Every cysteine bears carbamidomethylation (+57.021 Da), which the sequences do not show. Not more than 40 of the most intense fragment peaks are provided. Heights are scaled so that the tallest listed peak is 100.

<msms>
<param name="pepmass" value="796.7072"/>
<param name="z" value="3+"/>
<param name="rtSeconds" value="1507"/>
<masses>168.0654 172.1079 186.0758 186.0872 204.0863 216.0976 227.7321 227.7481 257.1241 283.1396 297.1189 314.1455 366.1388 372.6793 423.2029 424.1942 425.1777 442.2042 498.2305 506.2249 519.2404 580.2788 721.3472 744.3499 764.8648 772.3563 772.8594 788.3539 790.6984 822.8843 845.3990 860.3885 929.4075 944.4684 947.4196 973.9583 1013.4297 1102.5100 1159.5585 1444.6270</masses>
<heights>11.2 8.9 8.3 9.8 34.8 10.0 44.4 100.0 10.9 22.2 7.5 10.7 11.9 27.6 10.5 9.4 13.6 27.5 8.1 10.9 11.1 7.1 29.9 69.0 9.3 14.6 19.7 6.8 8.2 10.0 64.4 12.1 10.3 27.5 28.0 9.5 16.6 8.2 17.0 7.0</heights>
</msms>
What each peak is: 519.2404 = y4, 744.3499 = y6 +PQ, 372.6793 = y6++, 845.3990 = y7 +T, 423.2029 = y7++, 944.4684 = y8 +V, 1159.5585 = y10 +SQ, 580.2788 = y10++, 721.3472 = y13++ +PGQ, 764.8648 = y14++ +S, 973.9583 = y18++, 186.0872 = b2 +QG, 257.1241 = b3 +A, 314.1455 = b4 +G, 442.2042 = b5 +Q, 860.3885 = b9, 947.4196 = b10 +S, 297.1189 = b4-NH3, 424.1942 = b5-H2O, 425.1777 = b5-NH3, 929.4075 = b10-H2O, 790.6984 = precursor-H2O+++, 216.0976 = int QS, 283.1396 = int GQP, 498.2305 = int PGQSQ, 506.2249 = int PSSFS
Best match: QGAGQPSSFSPGQSQVTPQDQEK (99%)
Molecular formula: C99H154N30O39
Calculated monoisotopic mass: 2387.0989 Da
Mass error: +0.3 ppm
Explained intensity: 61%
Bonds covered: 11 of 22
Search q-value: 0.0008
Neutral mass: 2387.100 Da
Order not shown by the fragments: Q1-G2, P6-F9, P11-Q13, S14-Q15, P18-Q19, D20-K23

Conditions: The proteins had been digested by trypsin. MS/MS fragmentation: HCD.